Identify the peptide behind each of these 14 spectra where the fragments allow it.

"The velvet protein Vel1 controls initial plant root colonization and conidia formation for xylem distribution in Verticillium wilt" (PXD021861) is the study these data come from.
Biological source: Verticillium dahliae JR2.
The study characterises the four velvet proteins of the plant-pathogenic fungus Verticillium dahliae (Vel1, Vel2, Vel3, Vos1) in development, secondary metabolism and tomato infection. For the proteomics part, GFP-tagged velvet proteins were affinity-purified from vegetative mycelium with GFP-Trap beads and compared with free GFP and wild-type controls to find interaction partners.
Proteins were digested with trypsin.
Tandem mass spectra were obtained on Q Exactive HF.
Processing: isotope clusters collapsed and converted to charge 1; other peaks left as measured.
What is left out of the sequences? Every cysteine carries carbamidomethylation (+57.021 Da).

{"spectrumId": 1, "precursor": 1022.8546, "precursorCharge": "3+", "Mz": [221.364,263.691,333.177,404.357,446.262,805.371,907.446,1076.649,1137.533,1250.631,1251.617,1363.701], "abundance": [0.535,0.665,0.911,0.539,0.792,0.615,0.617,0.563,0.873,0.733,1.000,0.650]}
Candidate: IQSFDDVSGTLVVDAGVILETADQFLADK - 90%
Elemental formula: C136H216N32O48; Error: -0.8 ppm; Bonds covered: 7 of 28; Species: Verticillium dahliae
Peak labels: 333.177 is y3 +ADK, 446.262 is y4 +L, 907.446 is y8, 1137.533 is y10 +ET, 1250.631 is y11 +L, 1363.701 is y12 +I, 805.371 is b7

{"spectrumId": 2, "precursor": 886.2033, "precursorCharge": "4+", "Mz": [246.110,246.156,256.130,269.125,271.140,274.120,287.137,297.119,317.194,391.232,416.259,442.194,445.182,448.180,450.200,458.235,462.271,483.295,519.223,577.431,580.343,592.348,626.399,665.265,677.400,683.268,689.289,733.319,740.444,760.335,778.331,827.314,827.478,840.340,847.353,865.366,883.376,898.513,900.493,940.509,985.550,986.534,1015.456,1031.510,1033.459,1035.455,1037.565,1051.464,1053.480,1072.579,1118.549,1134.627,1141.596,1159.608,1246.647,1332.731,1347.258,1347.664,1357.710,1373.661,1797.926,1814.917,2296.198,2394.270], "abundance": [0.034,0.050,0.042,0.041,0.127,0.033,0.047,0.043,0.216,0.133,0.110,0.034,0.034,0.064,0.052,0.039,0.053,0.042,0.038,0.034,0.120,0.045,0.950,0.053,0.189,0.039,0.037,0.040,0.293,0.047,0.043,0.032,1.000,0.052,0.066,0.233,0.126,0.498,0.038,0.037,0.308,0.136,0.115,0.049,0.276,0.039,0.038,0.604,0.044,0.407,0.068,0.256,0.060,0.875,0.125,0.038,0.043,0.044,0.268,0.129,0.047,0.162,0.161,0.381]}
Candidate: YSAGASSTASPAPPPVASKPVFNPTSSSASNPLVAAR - 90%
Elemental formula: C155H245N43O52; Error: -0.2 ppm; Bonds covered: 17 of 36
Peak labels: 246.156 is y2 +AR, 317.194 is y3 +A, 416.259 is y4 +V, 626.399 is y6 +PL, 740.444 is y7 +N, 827.478 is y8 +S, 898.513 is y9 +A, 985.550 is y10 +S, 1072.579 is y11 +S, 1159.608 is y12 +S, 1357.710 is y14 +PT, 1814.917 is y18, 2394.270 is y24, 450.200 is b5, 883.376 is b10, 1051.464 is b12 +PA, 1141.596 is b24++, 1797.926 is y18-NH3, 519.223 is b6-H2O, 778.331 is b9-H2O, 865.366 is b10-H2O, 1033.459 is b12-H2O, 246.110 is int. ASS, 256.130 is int. ASP, 287.137 is int. SAGA, 391.232 is int. PPPV, 462.271 is int. PPPVA, 483.295 is int. PVASK, 580.343 is int. PPVASK

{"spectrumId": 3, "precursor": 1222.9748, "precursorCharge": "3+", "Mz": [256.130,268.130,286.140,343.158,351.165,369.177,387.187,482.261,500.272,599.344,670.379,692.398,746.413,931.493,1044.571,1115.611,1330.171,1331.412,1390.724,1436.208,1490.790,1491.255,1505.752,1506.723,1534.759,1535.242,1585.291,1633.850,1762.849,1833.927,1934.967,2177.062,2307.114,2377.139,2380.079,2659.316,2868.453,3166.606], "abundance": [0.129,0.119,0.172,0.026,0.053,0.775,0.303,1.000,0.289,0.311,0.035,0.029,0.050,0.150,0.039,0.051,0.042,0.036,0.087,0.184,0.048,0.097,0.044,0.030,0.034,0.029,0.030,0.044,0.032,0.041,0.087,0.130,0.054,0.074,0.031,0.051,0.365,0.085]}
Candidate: (ac)-ATATIVAQPLPALAEGWTAEKDFQAIGQLSAATQR - 90%
Elemental formula: C163H260N44O52; Error: -0.8 ppm; Bonds covered: 16 of 34; Species: Verticillium dahliae
Peak labels: 746.413 is y7, 931.493 is y9 +GQ, 1044.571 is y10 +I, 1115.611 is y11 +A, 1390.724 is y13 +FQ, 1505.752 is y14 +D, 1633.850 is y15 +K, 1833.927 is y17 +AE, 1934.967 is y18 +T, 2307.114 is y21 +EGW, 2659.316 is y25, 1330.171 is y25++, 1534.759 is y29++, 286.140 is b3 +(ac)-ATA, 387.187 is b4 +T, 500.272 is b5 +I, 599.344 is b6 +V, 670.379 is b7 +A, 1490.790 is y28-NH3++, 268.130 is b3-H2O, 369.177 is b4-H2O, 482.261 is b5-H2O

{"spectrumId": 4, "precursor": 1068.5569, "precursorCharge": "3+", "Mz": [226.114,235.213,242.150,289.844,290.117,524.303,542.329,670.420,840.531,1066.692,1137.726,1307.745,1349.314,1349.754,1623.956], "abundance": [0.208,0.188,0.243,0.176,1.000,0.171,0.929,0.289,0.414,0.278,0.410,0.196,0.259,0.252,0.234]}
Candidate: M(ox)AALGVNTTTSNADAFADADIALLAVKPQVAK - 60%
Peak labels: 542.329 is y5, 670.420 is y6 +K, 840.531 is y8 +AV, 1066.692 is y10 +LL, 1137.726 is y11 +A, 290.117 is b3 +M(ox)AA, 242.150 is int. ALG

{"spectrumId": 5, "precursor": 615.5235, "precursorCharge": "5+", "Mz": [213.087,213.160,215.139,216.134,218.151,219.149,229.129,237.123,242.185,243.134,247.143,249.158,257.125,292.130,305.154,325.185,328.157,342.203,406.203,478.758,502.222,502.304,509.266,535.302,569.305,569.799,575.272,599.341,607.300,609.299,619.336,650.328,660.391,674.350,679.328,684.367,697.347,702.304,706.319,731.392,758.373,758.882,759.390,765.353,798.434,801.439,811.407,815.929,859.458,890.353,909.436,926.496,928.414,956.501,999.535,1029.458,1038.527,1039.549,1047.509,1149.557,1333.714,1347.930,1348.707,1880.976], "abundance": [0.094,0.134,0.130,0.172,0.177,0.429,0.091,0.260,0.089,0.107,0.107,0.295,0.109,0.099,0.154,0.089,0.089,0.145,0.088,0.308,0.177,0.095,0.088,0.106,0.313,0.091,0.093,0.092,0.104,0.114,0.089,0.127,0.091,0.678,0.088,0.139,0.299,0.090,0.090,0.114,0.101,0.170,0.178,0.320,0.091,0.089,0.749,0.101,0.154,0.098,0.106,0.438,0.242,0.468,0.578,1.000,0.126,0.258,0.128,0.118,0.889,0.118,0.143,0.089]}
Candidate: GAGAALKDIEISKNEDGAPVVNLHGDAAAAAK - 90%
Elemental formula: C131H217N39O46; Error: -0.9 ppm; Bonds covered: 14 of 31
Peak labels: 218.151 is y2 +AK, 216.134 is y5++ +AAA, 502.304 is y6 +A, 674.350 is y8 +GD, 811.407 is y9 +H, 406.203 is y9++, 1038.527 is y11 +NL, 569.305 is y12++ +V, 1333.714 is y14 +PV, 731.392 is y16++ +GA, 607.300 is y19+++ +NED, 257.125 is b4, 328.157 is b5 +A, 684.367 is b8 +LKD, 926.496 is b10 +IE, 619.336 is b13-NH3++, 1348.707 is b28-H2O++, 229.129 is a4, 325.185 is int. GAPV

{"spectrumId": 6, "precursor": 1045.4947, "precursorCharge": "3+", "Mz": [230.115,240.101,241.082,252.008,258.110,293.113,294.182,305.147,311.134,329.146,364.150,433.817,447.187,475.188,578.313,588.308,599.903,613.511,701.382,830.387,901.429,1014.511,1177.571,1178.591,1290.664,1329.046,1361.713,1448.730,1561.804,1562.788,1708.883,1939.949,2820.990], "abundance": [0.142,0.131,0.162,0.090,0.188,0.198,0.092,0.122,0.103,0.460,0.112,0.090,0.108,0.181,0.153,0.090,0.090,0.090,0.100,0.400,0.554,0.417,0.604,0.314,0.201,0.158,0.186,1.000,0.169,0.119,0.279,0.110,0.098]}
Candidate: QEAYEYSDPITEFISALYIAHDFNAAR - 90%
Elemental formula: C143H204N34O46; Error: -1.5 ppm; Bonds covered: 12 of 26; Species: Verticillium dahliae
Peak labels: 578.313 is y5, 830.387 is y7 +HD, 901.429 is y8 +A, 1014.511 is y9 +I, 1177.571 is y10 +Y, 1290.664 is y11 +L, 1361.713 is y12 +A, 1448.730 is y13 +S, 1561.804 is y14 +I, 1708.883 is y15 +F, 258.110 is b2 +QE, 329.146 is b3 +A, 240.101 is b2-H2O, 241.082 is b2-NH3, 311.134 is b3-H2O, 475.188 is b4-NH3, 230.115 is a2, 293.113 is int. YE, 364.150 is int. EAY, 588.308 is int. PITEF

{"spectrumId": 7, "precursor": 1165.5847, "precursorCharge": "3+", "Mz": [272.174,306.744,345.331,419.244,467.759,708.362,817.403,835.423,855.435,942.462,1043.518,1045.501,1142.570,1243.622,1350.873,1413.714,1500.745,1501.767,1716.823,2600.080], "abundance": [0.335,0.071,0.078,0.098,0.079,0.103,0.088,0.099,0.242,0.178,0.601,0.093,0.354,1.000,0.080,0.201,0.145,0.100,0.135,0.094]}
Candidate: TFAAETTLFEVAQQLQSESGITVTSFSTTFPR - 90%
Elemental formula: C156H240N38O53; Error: +2.0 ppm; Bonds covered: 12 of 31
Peak labels: 272.174 is y2 +PR, 419.244 is y3 +F, 708.362 is y6 +STT, 855.435 is y7 +F, 942.462 is y8 +S, 1043.518 is y9 +T, 1142.570 is y10 +V, 1243.622 is y11 +T, 1413.714 is y13 +GI, 1500.745 is y14 +S, 1716.823 is y16 +SE, 835.423 is b8, 817.403 is b8-H2O

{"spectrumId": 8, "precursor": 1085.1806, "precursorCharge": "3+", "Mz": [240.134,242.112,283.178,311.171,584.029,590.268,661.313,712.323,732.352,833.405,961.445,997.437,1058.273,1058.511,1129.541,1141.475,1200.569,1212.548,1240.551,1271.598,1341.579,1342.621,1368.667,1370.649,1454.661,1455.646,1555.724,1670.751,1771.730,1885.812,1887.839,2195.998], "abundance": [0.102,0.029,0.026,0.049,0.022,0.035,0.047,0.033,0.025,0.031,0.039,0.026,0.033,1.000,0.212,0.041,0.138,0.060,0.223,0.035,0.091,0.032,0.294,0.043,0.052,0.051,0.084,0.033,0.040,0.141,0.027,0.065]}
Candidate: (ac)-AQPGRDDNTSGVTLTDTNPAAAPGATAAGADEAK - 99%
Elemental formula: C132H213N41O55; Error: +2.1 ppm; Bonds covered: 18 of 33; Species: Verticillium dahliae
Peak labels: 590.268 is y6, 661.313 is y7 +A, 732.352 is y8 +A, 833.405 is y9 +T, 961.445 is y11 +GA, 1058.511 is y12 +P, 1129.541 is y13 +A, 1200.569 is y14 +A, 1271.598 is y15 +A, 1368.667 is y16 +P, 242.112 is b2 +(ac)-AQ, 997.437 is b9, 1141.475 is b11 +SG, 1240.551 is b12 +V, 1341.579 is b13 +T, 1454.661 is b14 +L, 1555.724 is b15 +T, 1670.751 is b16 +D, 1885.812 is b18 +TN, 2195.998 is b22, 1342.621 is y29-H2O++, 311.171 is a3, 1212.548 is a12, 240.134 is int. PAA

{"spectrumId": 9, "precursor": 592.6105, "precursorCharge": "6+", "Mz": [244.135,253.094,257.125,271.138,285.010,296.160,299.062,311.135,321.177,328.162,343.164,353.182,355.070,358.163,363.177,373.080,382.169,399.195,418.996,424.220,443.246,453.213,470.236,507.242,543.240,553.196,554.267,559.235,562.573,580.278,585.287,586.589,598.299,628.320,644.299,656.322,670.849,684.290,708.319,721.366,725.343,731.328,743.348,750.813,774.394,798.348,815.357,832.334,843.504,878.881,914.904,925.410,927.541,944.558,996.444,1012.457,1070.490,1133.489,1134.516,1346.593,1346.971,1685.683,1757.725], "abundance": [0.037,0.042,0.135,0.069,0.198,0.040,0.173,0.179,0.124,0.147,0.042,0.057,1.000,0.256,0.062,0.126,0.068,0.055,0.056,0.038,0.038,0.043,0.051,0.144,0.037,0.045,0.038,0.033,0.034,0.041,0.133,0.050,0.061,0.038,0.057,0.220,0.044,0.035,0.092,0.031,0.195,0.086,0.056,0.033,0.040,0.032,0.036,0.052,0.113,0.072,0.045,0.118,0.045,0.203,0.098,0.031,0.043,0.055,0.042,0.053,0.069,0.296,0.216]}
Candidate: IEDLNASAQQAAAQQLAAAGGADHDHAGHSHGESSK - 90%
Elemental formula: C144H224N50O56; Error: -0.7 ppm; Bonds covered: 16 of 35
Peak labels: 321.177 is y3 +SSK, 507.242 is y5 +GE, 644.299 is y6 +H, 731.328 is y7 +S, 925.410 is y9 +GH, 996.444 is y10 +A, 1133.489 is y11 +H, 750.813 is y14++ +DHD, 1685.683 is y17 +GGA, 562.573 is y17+++, 878.881 is y18++ +A, 1070.490 is y22++, 1134.516 is y23++ +Q, 358.163 is b3 +IED, 585.287 is b5 +LN, 656.322 is b6 +A, 743.348 is b7 +S, 684.290 is y13-H2O++, 725.343 is b7-H2O, 257.125 is int. AAGG, 271.138 is int. QAA, 328.162 is int. AQQ, 343.164 is int. DLN, 399.195 is int. AQQA

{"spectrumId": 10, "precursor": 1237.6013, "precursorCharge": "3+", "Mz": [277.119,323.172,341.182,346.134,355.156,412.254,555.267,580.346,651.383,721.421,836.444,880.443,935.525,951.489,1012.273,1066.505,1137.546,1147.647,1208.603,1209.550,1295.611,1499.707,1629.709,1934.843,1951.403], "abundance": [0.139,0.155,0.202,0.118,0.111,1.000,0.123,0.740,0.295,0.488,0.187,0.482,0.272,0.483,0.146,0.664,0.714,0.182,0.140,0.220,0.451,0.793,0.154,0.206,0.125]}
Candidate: DVPVGSPIAVLVEEGTDVSAFEGFSAADAGGDAPAPAPK - 90%
Elemental formula: C164H252N40O58; Error: -4.8 ppm; Bonds covered: 13 of 38; Species: Verticillium dahliae
Peak labels: 412.254 is y4, 580.346 is y6 +PA, 651.383 is y7 +A, 880.443 is y10 +GGD, 951.489 is y11 +A, 1066.505 is y12 +D, 1137.546 is y13 +A, 1208.603 is y14 +A, 1295.611 is y15 +S, 1499.707 is y17 +GF, 555.267 is b6, 836.444 is b9 +PIA, 935.525 is b10 +V, 1209.550 is y26-NH3++, 277.119 is int. FE, 341.182 is int. PVGS

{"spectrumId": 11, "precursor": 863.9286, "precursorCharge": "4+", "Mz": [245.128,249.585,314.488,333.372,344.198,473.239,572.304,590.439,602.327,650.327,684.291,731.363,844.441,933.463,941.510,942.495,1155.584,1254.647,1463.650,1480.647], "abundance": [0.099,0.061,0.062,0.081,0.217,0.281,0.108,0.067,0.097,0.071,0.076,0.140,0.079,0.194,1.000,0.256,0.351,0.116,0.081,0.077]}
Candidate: ELHAQASQGEDNSIPFVEVFVDVPLEVAEQR - 90%
Elemental formula: C152H234N40O52; Error: -1.2 ppm; Bonds covered: 9 of 30; Species: Verticillium dahliae
Peak labels: 602.327 is y5, 731.363 is y6 +E, 844.441 is y7 +L, 941.510 is y8 +P, 1155.584 is y10 +DV, 1254.647 is y11 +V, 650.327 is b6, 684.291 is b13++, 1480.647 is b14 +I, 1463.650 is b14-NH3, 245.128 is int. PF, 473.239 is int. PFVE, 572.304 is int. PFVEV

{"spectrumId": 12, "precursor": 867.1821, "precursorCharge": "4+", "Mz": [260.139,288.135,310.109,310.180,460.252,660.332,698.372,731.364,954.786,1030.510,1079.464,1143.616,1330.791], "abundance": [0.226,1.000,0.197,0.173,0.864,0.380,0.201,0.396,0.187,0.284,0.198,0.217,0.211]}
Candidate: TWLPYSAATASGDVPVYTLDDVLGELAAEPTSR - 60%
Peak labels: 460.252 is y4, 660.332 is y6 +AE, 731.364 is y7 +A, 1030.510 is y10 +GEL, 1143.616 is y11 +L, 288.135 is b2 +TW, 260.139 is a2

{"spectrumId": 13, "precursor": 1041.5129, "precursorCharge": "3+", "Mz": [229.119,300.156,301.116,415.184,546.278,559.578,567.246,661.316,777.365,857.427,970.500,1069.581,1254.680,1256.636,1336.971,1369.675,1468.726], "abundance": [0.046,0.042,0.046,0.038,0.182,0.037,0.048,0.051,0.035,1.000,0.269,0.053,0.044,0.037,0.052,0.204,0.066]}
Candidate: DIADSTVYLFSDAGSLVNGQVIPVDGGAWR - 90%
Elemental formula: C139H212N36O46; Error: -6.0 ppm; Bonds covered: 7 of 29; Species: Verticillium dahliae
Peak labels: 546.278 is y5, 857.427 is y8 +PVD, 970.500 is y9 +I, 1069.581 is y10 +V, 229.119 is b2 +DI, 300.156 is b3 +A, 415.184 is b4 +D, 301.116 is int. DGGA

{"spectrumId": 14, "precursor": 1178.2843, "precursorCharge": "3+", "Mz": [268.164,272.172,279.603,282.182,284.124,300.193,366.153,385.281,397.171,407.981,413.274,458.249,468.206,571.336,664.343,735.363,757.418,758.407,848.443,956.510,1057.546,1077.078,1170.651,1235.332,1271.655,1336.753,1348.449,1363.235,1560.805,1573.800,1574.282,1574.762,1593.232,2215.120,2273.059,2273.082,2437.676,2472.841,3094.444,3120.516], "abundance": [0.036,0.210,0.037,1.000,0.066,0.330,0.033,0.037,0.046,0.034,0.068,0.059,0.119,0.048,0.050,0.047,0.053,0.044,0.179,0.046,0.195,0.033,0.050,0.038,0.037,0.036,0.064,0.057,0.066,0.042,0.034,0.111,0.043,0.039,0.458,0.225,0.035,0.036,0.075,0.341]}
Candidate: LSVIPSPDAPVALPTKEEDSSQTITQAWLWPR - 90%
Elemental formula: C160H250N40O50; Error: +1.7 ppm; Bonds covered: 11 of 31; Species: Verticillium dahliae
Peak labels: 272.172 is y2 +PR, 458.249 is y3 +W, 571.336 is y4 +L, 757.418 is y5 +W, 956.510 is y7 +QA, 1057.546 is y8 +T, 1170.651 is y9 +I, 1573.800 is y13, 2273.082 is y19, 3120.516 is y28, 1560.805 is y28++, 300.193 is b3 +LSV, 413.274 is b4 +I, 282.182 is b3-H2O, 385.281 is a4, 268.164 is int. APV, 284.124 is int. PDA, 397.171 is int. PSPD, 468.206 is int. PSPDA